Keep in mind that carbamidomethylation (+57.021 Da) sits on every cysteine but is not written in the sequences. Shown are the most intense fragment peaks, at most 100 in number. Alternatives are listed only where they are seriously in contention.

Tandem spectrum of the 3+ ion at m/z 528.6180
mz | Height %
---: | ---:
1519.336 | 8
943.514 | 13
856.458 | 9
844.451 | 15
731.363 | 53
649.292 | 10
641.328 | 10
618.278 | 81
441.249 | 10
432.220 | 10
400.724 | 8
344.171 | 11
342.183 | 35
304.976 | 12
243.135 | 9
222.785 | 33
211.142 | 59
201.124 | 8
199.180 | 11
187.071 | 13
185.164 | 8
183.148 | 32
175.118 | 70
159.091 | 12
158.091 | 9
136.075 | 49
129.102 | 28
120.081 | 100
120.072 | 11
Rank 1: ADIPLMVIIGEQER - 99%
PTMs: none; Precursor error: -4.2 ppm; Matched intensity: 43%; Bond coverage: 7 of 13; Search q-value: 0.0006; From protein: Histidine--tRNA ligase, mitochondrial (Hars2, Q99KK9); Protein positions: 458-471; Species: Mus musculus; Precursor neutral mass: 1582.832 Da; Residues the ladder does not order: A1-D2, I3-M6, G10-E11, Q12-E13
Fragment matches: 158.091: y1-NH3; 175.118: y1; 187.071: b2; 342.183: internal PLM; 432.220: y3; 441.249: internal PLMV; 618.278: y5; 641.328: b6; 731.363: y6; 844.451: y7; 943.514: y8

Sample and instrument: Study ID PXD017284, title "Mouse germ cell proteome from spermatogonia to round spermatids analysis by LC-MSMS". The origin of the sample is Mus musculus. Experimental condition: material: male germ cells; fraction: fraction 2. The proteins were cleaved with trypsin. Instrument: Q Exactive HF; fragmentation: HCD.